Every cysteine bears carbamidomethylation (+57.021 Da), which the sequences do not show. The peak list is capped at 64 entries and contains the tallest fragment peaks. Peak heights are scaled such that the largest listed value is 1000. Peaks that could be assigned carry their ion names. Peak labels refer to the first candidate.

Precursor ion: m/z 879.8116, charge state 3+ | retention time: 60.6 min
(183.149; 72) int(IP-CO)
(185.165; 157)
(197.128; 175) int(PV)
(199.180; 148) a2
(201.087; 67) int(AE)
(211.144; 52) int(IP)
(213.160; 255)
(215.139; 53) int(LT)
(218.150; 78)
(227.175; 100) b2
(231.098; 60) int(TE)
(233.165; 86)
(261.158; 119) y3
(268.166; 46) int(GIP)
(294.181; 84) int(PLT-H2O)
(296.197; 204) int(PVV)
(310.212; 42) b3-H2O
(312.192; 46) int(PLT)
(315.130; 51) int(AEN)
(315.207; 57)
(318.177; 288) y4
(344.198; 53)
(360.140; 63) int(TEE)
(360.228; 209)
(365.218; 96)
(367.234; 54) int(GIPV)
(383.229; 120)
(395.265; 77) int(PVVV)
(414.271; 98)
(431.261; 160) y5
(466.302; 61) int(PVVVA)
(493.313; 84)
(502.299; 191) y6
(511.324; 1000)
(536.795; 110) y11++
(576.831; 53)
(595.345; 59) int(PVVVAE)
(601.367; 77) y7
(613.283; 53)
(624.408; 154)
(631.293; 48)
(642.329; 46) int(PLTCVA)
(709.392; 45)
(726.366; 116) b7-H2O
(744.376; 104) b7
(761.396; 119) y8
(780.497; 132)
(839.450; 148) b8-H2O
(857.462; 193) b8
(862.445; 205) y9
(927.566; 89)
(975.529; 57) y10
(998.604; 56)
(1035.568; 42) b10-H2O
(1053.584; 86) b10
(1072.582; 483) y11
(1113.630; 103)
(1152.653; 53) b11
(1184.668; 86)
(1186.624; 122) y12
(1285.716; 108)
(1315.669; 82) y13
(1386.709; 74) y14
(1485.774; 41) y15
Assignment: LLTEETGIPVVVAENPLTCVALGGGK [99%]
Mods: only the fixed ones
Elemental formula: C116H197N29O38S
Matched intensity: 58%
Cleavages seen: 17 of 25
From protein: Cell shape-determining protein MreB (mreB, B6EM87)
Position in protein: 306-331
Order not shown by the fragments: T3-G7, P9-V10, G24-K26
Probably co-isolated: VIFLTADAFGVLPPVAK, 2+, precursor 879.51. Ions: 213.160 is b2 | 218.150 is y2 | 360.228 is b3 | 414.271 is y4 | 511.324 is y5 | 624.408 is y6 | 780.497 is y8 | 927.566 is y9 | 998.604 is y10 | 1113.630 is y11 | 1184.668 is y12 | 1285.716 is y13

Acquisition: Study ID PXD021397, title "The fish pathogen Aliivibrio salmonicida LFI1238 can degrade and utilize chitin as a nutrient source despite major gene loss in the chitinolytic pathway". The sample derives from Aliivibrio salmonicida LFI1238. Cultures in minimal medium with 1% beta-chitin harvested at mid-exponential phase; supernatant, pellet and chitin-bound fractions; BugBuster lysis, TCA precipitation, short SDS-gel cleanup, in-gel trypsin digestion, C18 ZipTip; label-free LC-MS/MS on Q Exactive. The sample: strain: LFI1238; medium: minimal medium with 1% beta-chitin as sole carbon source; time: mid-exponential phase. Digestion: trypsin. Acquired on Q Exactive with HCD.